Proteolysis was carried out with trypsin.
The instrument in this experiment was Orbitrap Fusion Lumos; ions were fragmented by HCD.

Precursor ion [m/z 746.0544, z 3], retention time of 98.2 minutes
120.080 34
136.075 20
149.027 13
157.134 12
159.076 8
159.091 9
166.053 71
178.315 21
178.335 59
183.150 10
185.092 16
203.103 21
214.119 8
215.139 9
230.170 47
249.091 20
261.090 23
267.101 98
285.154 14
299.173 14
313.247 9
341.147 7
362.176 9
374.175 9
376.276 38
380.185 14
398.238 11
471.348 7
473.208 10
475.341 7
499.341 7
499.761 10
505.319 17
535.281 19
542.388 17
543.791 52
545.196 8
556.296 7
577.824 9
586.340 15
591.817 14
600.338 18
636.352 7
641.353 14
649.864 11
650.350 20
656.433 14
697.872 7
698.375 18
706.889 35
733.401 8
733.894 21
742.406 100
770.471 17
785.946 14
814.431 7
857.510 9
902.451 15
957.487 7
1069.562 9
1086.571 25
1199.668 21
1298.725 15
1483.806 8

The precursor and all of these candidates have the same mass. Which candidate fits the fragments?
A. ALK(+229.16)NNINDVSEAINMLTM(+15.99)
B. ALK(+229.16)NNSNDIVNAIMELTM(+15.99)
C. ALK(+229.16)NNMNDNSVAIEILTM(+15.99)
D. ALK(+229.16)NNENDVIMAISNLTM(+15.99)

Candidate B: ALK(+229.16)NNSNDIVNAIMELTM(+15.99). Matched b and y ions by option: 8 for A, 16 for B, 6 for C and 6 for D.

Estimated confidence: 0.99
Peak identities:
y1 +M(+15.99) 166.053
y2 +T 267.101
y3 +L 380.185
b3 +ALK(+229.16) 542.388
b4 +N 656.433
b5 +N 770.471
b6 +S 857.510
b8 +ND 1086.571
b8²⁺ 543.791
b9 +I 1199.668
b9²⁺ 600.338
b10 +V 1298.725
b10²⁺ 649.864
b11²⁺ +N 706.889
b12 +A 1483.806
b12²⁺ 742.406
y2-CH4SO 203.103
y2-H2O 249.091
y3-H2O 362.176
b8-NH3 1069.562
b8-NH3²⁺ 535.281
b9-NH3²⁺ 591.817
b10-NH3²⁺ 641.353
b11-NH3²⁺ 698.375
b12-H2O²⁺ 733.401
b12-NH3²⁺ 733.894
a2 157.134
internal VN 214.119
internal LT 215.139
internal ME 261.090
internal VNA 285.154
internal NAI 299.173
internal IME 374.175
internal IVNA 398.238
internal LK(+229.16) 471.348
cleaved tag 230.170